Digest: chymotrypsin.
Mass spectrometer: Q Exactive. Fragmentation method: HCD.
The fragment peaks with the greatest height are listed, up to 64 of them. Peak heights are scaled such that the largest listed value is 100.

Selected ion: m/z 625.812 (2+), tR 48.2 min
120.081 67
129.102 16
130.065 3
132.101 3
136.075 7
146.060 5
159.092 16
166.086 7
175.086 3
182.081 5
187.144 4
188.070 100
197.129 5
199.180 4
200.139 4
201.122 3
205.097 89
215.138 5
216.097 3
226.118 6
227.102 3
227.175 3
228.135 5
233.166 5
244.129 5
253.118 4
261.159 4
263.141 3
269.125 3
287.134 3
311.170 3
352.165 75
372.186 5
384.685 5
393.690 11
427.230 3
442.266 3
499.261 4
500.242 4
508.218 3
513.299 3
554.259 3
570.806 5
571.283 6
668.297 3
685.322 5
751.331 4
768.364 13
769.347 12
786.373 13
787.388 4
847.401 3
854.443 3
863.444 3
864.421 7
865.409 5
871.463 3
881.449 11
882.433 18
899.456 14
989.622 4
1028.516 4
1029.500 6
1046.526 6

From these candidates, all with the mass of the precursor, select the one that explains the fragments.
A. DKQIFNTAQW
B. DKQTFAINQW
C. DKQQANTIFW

C, namely DKQQANTIFW.

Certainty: fairly confident, 95%
Peak annotations:
- F immonium, 120.08
- W immonium, 159.09
- int TI-CO, 187.14
- int TI-H2O, 197.13
- y1, 205.10
- int TI, 215.14
- int NT, 216.10
- b2-H2O, 226.12
- b2-NH3, 227.10
- int IF-CO, 233.17
- b2, 244.13
- int IF, 261.16
- int ANT-H2O, 269.13
- int ANT, 287.13
- y2, 352.17
- b3, 372.19
- b7-H2O++, 384.69
- b7++, 393.69
- b4, 500.24
- b5-NH3, 554.26
- b5, 571.28
- b6-NH3, 668.30
- b6, 685.32
- b7-H2O, 768.36
- b7-NH3, 769.35
- b7, 786.37
- a8, 871.46
- b8-H2O, 881.45
- b8-NH3, 882.43
- b8, 899.46
- b9-H2O, 1028.52
- b9-NH3, 1029.50
- b9, 1046.53